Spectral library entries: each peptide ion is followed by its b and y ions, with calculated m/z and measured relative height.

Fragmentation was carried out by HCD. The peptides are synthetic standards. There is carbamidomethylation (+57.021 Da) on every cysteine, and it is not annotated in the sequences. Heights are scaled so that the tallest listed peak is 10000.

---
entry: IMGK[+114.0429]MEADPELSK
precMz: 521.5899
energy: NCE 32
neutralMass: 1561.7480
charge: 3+
mzs: [147.113,234.145,245.132,287.166,302.153,344.679,347.229,476.271,544.291,573.324,631.308,659.819,675.332,688.351,725.339,759.388,804.374,875.411,888.431,990.438,1019.471,1216.534,1318.631]
intensities: [700,1700,900,1500,100,300,1801,700,300,10000,1200,600,300,1700,600,2400,200,200,2400,100,3701,100,100]
label: ["y(1)","y(2)","b(2)","y(5)(2+)","b(3)","y(6)(2+)","y(3)","y(4)","b(4)","y(5)","y(10)(2+)","y(11)(2+)","b(5)","y(6)","y(12)(2+)","y(7)","b(6)","b(7)","y(8)","b(8)","y(9)","b(10)","y(11)"]

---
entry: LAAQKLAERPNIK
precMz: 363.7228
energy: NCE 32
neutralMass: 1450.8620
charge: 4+
mzs: [147.113,185.128,236.150,256.166,260.197,314.200,356.889,374.240,378.722,384.224,399.575,414.240,423.254,446.933,470.782,471.293,512.319,534.830,539.822,596.844,598.859,627.394,634.378,653.385,756.436,827.473,940.557,1068.652]
intensities: [7300,3701,200,300,1400,700,300,400,900,400,400,6299,3201,2000,8398,6699,1300,9702,300,600,1200,2100,1100,3799,2800,10000,9102,700]
label: ["y(1)","b(2)","y(4)(2+)","b(3)","y(2)","y(5)(2+)","y(9)(3+)","y(3)","y(6)(2+)","b(4)","y(10)(3+)","y(7)(2+)","y(11)(3+)","y(12)(3+)","y(8)(2+)","y(4)","b(5)","y(9)(2+)","b(10)(2+)","b(11)(2+)","y(10)(2+)","y(5)","y(11)(2+)","b(12)(2+)","y(6)","y(7)","y(8)","y(9)"]

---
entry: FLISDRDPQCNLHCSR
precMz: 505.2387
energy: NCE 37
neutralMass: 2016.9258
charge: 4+
mzs: [175.119,261.160,262.151,280.124,336.666,422.182,473.703,548.904,559.241,586.258,586.598,672.325,721.822,779.336,786.368,822.852,879.394,946.398,1171.510]
intensities: [2700,3000,1500,3601,800,6201,600,1700,10000,3000,1700,3501,1300,700,4299,7700,1100,3899,2400]
label: ["y(1)","b(2)","y(2)","y(4)(2+)","y(5)(2+)","y(3)","y(7)(2+)","y(13)(3+)","y(4)","y(9)(2+)","y(14)(3+)","y(5)","y(11)(2+)","y(12)(2+)","y(6)","y(13)(2+)","y(14)(2+)","y(7)","y(9)"]

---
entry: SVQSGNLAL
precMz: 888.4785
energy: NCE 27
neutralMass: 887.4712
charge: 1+
mzs: [187.108,315.166,402.198,430.266,459.220,487.287,573.263,574.320,686.347,702.378,757.384]
intensities: [300,1600,800,200,600,300,2500,1300,10000,2200,3601]
label: ["b(2)","b(3)","b(4)","y(4)","b(5)","y(5)","b(6)","y(6)","b(7)","y(7)","b(8)"]

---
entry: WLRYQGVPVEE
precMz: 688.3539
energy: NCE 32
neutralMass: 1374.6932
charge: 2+
mzs: [148.060,277.103,376.171,402.711,452.245,456.272,473.224,500.772,550.306,747.394,804.415,903.484,1000.536,1076.537,1099.605,1228.647]
intensities: [1100,1500,300,100,300,300,4199,700,200,500,1801,10000,200,400,3000,900]
label: ["y(1)","y(2)","y(3)","b(6)(2+)","b(7)(2+)","b(3)","y(4)","b(8)(2+)","b(9)(2+)","b(5)","b(6)","b(7)","b(8)","y(9)","b(9)","b(10)"]

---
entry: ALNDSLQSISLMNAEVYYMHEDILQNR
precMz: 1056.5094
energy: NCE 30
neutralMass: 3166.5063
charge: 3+
mzs: [175.119,185.128,289.162,299.171,414.198,417.220,501.230,512.762,530.305,578.282,614.314,643.389,741.346,742.373,758.416,790.880,829.405,855.401,887.458,890.920,947.941,1013.461,1024.517,1029.521,1070.004,1113.520,1155.557,1170.062,1205.556,1213.578,1277.607,1318.621,1319.612,1481.684,1580.753,1709.795]
intensities: [1884,4492,2754,2319,3767,3623,5073,580,4058,724,2754,5796,1884,2319,3914,580,1884,580,4927,724,2029,3333,10000,580,1884,6812,6812,2029,2029,3479,724,6089,5361,7534,3044,580]
label: ["y(1)","b(2)","y(2)","b(3)","b(4)","y(3)","b(5)","y(8)(2+)","y(4)","y(9)(2+)","b(6)","y(5)","y(11)(2+)","b(7)","y(6)","y(12)(2+)","b(8)","y(13)(2+)","y(7)","y(14)(2+)","y(15)(2+)","y(16)(2+)","y(8)","b(10)","y(17)(2+)","y(18)(2+)","y(9)","y(19)(2+)","b(21)(2+)","y(20)(2+)","y(21)(2+)","y(10)","b(23)(2+)","y(11)","y(12)","y(13)"]

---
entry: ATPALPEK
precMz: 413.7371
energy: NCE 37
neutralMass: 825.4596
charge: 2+
mzs: [147.113,173.092,276.155,327.695,373.208,486.292,557.329,654.382]
intensities: [2000,1200,1000,1400,10000,1700,1400,600]
label: ["y(1)","b(2)","y(2)","y(6)(2+)","y(3)","y(4)","y(5)","y(6)"]

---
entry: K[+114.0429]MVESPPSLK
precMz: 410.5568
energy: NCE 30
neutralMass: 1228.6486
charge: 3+
mzs: [147.113,260.197,271.171,314.687,347.229,374.186,444.282,473.254,541.334,602.297,628.366,689.329,757.409,856.477]
intensities: [2600,1000,4299,200,1300,3899,9199,3999,10000,1899,5098,1300,3301,600]
label: ["y(1)","y(2)","y(5)(2+)","y(6)(2+)","y(3)","b(2)","y(4)","b(3)","y(5)","b(4)","y(6)","b(5)","y(7)","y(8)"]

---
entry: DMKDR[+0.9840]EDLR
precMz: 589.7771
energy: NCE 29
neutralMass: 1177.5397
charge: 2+
mzs: [175.119,247.075,288.203,375.170,403.230,466.743,490.197,532.273,689.358,776.324,804.385,891.351,932.480]
intensities: [600,300,10000,400,600,2300,1000,3899,700,300,2100,1300,700]
label: ["y(1)","b(2)","y(2)","b(3)","y(3)","y(7)(2+)","b(4)","y(4)","y(5)","b(6)","y(6)","b(7)","y(7)"]

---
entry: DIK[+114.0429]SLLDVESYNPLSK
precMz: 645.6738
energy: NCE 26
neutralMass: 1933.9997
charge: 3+
mzs: [147.113,229.118,234.145,347.229,361.198,392.732,404.714,444.282,450.245,469.235,471.256,499.779,518.769,558.325,564.301,576.283,607.817,632.825,671.372,689.367,721.388,732.883,746.370,784.456,794.896,808.420,853.952,899.483,937.463,998.552,1036.531,1127.594,1151.558,1214.626,1264.642]
intensities: [400,2700,1200,200,200,200,700,3401,1300,400,1899,800,800,2600,700,300,300,300,2800,100,3799,200,200,1899,100,10000,3799,6299,7500,2000,800,500,1000,300,200]
label: ["y(1)","b(2)","y(2)","y(3)","y(6)(2+)","b(6)(2+)","y(7)(2+)","y(4)","b(7)(2+)","y(8)(2+)","b(3)","b(8)(2+)","y(9)(2+)","y(5)","b(9)(2+)","y(10)(2+)","b(10)(2+)","y(11)(2+)","b(5)","y(12)(2+)","y(6)","y(13)(2+)","b(12)(2+)","b(6)","b(13)(2+)","y(7)","y(14)(2+)","b(7)","y(8)","b(8)","y(9)","b(9)","y(10)","b(10)","y(11)"]

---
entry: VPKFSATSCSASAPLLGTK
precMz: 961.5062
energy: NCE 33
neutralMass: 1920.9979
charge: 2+
mzs: [147.113,197.128,248.160,305.182,325.223,418.266,472.292,559.324,628.403,630.361,699.440,731.409,786.472,818.441,857.509,863.446,911.972,944.541,1104.572,1191.604,1292.651,1363.689,1450.721]
intensities: [1400,2200,1801,3899,2700,2900,3899,1200,10000,1300,1801,1400,1899,500,500,1600,3101,1801,1600,2300,2000,1200,2000]
label: ["y(1)","b(2)","y(2)","y(3)","b(3)","y(4)","b(4)","b(5)","y(6)","b(6)","y(7)","b(7)","y(8)","b(8)","y(9)","y(17)(2+)","y(18)(2+)","y(10)","y(11)","y(12)","y(13)","y(14)","y(15)"]